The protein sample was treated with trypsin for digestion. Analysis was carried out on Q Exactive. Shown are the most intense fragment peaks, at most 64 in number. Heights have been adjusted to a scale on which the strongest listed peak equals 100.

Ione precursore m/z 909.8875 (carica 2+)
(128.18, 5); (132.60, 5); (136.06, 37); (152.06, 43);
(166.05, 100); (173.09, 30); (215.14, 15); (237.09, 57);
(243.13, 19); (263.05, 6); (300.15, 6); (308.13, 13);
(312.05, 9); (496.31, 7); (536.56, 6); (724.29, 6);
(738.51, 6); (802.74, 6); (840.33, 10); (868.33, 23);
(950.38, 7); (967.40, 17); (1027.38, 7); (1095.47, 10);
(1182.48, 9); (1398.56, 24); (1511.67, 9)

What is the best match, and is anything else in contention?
{"IEEDEDHVQSTDIAAM(+15.99)": "99%"}

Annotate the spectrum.
- 166.05: y1
- 237.09: y2
- 173.09: y2-64
- 1398.56: b12
- 868.33: b7
- 243.13: b2
- 967.40: b8
- 215.14: a2
- 308.13: y3
- 840.33: a7
- 1095.47: b9
- 1511.67: b13
- 1182.48: b10
- 300.15: internal DIA

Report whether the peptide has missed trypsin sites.
No site was missed.